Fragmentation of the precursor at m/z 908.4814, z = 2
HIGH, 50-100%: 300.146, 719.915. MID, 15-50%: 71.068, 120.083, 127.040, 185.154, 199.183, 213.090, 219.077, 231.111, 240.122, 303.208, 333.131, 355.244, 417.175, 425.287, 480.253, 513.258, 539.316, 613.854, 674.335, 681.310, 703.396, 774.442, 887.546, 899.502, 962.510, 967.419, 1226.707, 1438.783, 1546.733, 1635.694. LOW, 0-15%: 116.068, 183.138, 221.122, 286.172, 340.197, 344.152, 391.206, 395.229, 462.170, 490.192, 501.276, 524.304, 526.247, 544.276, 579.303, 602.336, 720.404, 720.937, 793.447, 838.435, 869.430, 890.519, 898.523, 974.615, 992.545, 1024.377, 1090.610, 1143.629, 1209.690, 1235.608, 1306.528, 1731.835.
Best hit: ETFPDPLELATGLEKR
Chance of being right: 90%
Mods: none
Theoretical neutral mass: 1814.9414 Da
Error: +3.8 ppm
Intensity explained: 37%
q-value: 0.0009
Source protein: Cytochrome c oxidase subunit 5B, mitochondrial (552610, A0A7M7R8Y5)
Residues: 28-43
Taxon: Apis mellifera
Order not fixed by the main ion series: E1-T2, P4-D5, P6-E8, G12-E14, K15-R16
Labelled peaks: 120.08 is immonium F | 213.09 is b2-H2O+ | 286.17 is int. LAT | 303.21 is y2+ | 524.30 is int. PLELA | 602.34 is y5+ | 613.85 is y11++ | 703.40 is y6+ | 719.92 is y13++ | 774.44 is y7+ | 793.45 is y14++ | 887.55 is y8+ | 899.50 is prec-H2O++ | 1209.69 is y11-NH3+ | 1226.71 is y11+ | 1438.78 is y13+

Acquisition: The analysed material came from Apis mellifera. Sample details: material: sperm; time: adult male, 2-3 weeks after emergence; method: MudPIT, strong cation exchange then C18, Agilent QTOF. The digesting enzyme was trypsin.